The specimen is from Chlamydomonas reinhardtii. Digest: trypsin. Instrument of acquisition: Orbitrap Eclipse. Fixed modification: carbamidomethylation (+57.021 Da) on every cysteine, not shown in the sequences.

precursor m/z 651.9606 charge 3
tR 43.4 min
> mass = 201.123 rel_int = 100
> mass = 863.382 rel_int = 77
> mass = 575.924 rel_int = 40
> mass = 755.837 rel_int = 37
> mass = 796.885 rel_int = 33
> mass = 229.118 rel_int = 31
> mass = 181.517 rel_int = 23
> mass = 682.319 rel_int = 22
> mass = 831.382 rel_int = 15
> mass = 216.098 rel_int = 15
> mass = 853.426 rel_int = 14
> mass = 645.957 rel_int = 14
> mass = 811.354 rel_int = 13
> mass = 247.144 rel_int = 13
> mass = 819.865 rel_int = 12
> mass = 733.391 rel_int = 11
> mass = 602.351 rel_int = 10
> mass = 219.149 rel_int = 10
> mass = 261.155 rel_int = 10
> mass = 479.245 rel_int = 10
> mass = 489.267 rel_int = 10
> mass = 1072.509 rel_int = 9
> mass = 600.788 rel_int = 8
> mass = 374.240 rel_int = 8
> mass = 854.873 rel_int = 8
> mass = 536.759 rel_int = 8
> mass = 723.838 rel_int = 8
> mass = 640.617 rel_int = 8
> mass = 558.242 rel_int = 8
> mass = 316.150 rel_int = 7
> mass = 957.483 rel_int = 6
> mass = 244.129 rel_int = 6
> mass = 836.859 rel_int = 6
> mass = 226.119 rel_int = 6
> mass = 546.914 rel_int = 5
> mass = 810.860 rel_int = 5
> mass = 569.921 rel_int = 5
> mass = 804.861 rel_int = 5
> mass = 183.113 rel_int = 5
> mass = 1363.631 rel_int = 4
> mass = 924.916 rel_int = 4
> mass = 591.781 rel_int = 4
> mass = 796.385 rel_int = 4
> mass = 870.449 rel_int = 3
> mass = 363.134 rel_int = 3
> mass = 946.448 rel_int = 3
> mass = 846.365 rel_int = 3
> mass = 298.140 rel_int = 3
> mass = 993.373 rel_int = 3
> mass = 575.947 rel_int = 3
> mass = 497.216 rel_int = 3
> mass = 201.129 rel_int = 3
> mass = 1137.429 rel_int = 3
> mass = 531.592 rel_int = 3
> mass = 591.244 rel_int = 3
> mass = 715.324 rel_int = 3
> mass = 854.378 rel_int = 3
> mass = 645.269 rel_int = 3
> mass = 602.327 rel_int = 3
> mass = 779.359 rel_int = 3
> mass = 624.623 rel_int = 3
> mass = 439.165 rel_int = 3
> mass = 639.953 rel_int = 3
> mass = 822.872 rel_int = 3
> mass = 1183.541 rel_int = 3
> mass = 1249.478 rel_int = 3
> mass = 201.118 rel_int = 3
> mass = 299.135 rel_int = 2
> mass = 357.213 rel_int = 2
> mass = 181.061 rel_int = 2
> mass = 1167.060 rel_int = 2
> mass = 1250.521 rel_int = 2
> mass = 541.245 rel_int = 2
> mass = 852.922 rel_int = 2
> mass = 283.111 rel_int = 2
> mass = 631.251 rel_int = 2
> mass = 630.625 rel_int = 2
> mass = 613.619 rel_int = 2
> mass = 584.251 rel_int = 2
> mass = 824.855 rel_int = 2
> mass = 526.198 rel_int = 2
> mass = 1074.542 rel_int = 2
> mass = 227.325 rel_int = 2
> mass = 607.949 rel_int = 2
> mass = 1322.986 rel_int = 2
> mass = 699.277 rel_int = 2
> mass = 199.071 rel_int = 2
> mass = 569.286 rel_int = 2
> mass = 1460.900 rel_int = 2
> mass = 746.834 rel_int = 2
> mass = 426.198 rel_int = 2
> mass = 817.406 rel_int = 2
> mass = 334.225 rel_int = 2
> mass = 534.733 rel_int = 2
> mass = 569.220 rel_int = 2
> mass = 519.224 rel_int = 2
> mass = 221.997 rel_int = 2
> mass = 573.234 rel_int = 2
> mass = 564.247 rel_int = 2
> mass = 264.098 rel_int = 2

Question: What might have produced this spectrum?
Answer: DLSQM[Oxidation]YQDSHMLDLNK
Estimated probability: 0.99

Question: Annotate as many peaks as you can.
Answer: a2 (201.123), int. SQ (216.098), b2 (229.118), y2-NH3 (244.129), y2 (261.155), b3-H2O (298.140), b3 (316.150), y3-NH3 (357.213), int. SQM[Oxidation] (363.134), y3 (374.240), b4-H2O (426.198), int. QM[Oxidation]Y (439.165), y8 2+ (479.245), y4 (489.267), int. HMLD (497.216), int. SQM[Oxidation]Y (526.198), y9 2+ (536.759), y13 3+ (546.914), b5-H2O (573.234), y14 3+ (575.924), b5 (591.244), y10-H2O 2+ (591.781), y10 2+ (600.788), y5 (602.351), y15 3+ (613.619), p-CH4SO 3+ (630.625), p-H2O 3+ (645.957), y11 2+ (682.319), y12-CH4SO 2+ (723.838), y6 (733.391), y12-H2O 2+ (746.834), y12 2+ (755.837), y13-H2O 2+ (810.860), y13-NH3 2+ (811.354), y13 2+ (819.865), y14-CH4SO 2+ (831.382), y7-NH3 (853.426), y14-H2O 2+ (854.378), y14-NH3 2+ (854.873), y14 2+ (863.382), y7 (870.449), y8 (957.483), y9 (1072.509), y10-NH3 (1183.541), y11 (1363.631)